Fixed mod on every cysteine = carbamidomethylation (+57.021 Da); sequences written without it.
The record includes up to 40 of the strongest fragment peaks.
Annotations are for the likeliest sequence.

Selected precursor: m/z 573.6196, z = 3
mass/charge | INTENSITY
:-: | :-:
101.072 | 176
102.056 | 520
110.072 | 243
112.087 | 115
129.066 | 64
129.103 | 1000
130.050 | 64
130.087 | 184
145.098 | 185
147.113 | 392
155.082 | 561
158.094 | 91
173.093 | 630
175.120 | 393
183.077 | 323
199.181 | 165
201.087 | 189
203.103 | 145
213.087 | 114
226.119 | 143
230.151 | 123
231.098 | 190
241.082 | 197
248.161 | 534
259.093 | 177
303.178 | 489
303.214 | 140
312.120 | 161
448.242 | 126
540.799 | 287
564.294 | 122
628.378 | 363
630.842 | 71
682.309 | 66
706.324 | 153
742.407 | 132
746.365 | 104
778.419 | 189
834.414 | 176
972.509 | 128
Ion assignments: 147.11 y(1) | 248.16 y(2) | 448.24 y(4) | 706.32 y(6) | 834.41 y(7) | 630.84 y(11)(2+) | 201.09 b(2) | 129.10 y(1)-H2O | 130.09 y(1)-NH3 | 230.15 y(2)-H2O | 183.08 b(2)-H2O | 312.12 b(3)-H2O | 102.06 a(1) | 173.09 a(2)
Possible sequences:
#1 EAEEANKLKEEAETK | 99%
Modified residues: none | Calculated monoisotopic mass: 1717.8370 Da | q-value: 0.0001 | From protein: calcium/calmodulin-dependent protein kinase (camk-1, V5IQT6) | Location: 393-407 | Taxon: Neurospora crassa | Residues whose order the peaks leave open: E1-A2, A5-L8, A12-E13

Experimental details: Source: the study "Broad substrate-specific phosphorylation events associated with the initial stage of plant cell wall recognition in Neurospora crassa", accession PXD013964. The biological material was derived from Neurospora crassa. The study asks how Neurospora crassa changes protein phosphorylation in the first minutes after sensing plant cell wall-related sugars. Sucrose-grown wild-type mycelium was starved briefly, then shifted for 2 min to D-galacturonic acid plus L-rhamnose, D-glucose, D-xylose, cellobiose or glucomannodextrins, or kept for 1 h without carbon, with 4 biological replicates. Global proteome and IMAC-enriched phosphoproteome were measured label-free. Experimental condition: strain: FGSC 2489; genotype: wild type; medium: Vogel's salts, pre-grown on 2% sucrose; treatment: D-xylose; dose: 2 mM; time: 2 minute. The peptides result from digestion with trypsin. Spectrometer: Q Exactive.